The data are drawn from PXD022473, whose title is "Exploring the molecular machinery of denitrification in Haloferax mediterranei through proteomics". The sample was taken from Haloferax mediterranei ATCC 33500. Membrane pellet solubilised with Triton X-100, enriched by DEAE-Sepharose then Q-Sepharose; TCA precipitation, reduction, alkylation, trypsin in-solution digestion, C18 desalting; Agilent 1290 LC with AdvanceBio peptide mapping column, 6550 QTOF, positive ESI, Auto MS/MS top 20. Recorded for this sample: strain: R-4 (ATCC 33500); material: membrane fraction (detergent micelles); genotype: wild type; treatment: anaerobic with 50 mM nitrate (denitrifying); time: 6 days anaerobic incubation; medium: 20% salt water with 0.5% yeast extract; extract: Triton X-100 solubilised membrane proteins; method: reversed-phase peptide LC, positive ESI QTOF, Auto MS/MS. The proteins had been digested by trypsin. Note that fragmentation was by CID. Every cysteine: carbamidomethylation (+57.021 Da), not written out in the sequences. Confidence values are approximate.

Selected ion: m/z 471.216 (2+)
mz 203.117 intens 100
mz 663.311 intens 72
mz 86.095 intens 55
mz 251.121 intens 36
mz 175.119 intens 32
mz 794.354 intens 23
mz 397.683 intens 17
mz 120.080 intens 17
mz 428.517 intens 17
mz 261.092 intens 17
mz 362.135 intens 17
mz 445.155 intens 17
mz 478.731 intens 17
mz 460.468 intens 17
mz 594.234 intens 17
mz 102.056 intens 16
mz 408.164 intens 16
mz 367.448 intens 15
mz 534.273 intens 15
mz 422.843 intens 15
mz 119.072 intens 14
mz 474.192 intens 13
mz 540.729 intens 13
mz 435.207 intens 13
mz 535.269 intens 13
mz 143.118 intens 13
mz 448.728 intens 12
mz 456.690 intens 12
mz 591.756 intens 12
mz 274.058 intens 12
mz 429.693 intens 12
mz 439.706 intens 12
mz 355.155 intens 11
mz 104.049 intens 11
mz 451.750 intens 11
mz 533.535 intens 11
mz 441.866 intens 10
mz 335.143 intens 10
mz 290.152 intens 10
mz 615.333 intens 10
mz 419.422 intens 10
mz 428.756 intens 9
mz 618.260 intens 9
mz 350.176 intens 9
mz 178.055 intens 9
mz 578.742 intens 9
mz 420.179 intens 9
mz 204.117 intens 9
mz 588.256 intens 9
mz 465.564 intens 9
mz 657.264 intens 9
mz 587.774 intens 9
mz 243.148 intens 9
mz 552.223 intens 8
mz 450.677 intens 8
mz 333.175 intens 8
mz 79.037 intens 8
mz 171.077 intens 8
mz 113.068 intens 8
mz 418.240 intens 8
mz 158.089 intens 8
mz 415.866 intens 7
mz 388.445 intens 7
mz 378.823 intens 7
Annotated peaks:
175.119	y1
435.207	y3
534.273	y4
663.311	y5
794.354	y6
397.683	y6(2+)
408.164	b3
618.260	b5-H2O
251.121	a2
102.056	Imm-E
120.080	Imm-F
Peptide candidates:
1. FMEVEMR (prob. 95%)
PTMs: none
Monoisotopic mass: 940.4147 Da
Explained intensity: 27%
Backbone bonds with an ion: 5 of 6
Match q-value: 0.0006
From protein: Dihydroneopterin aldolase (mptD, I3R1V6)
Protein positions: 80-86
Precursor neutral mass: 940.417 Da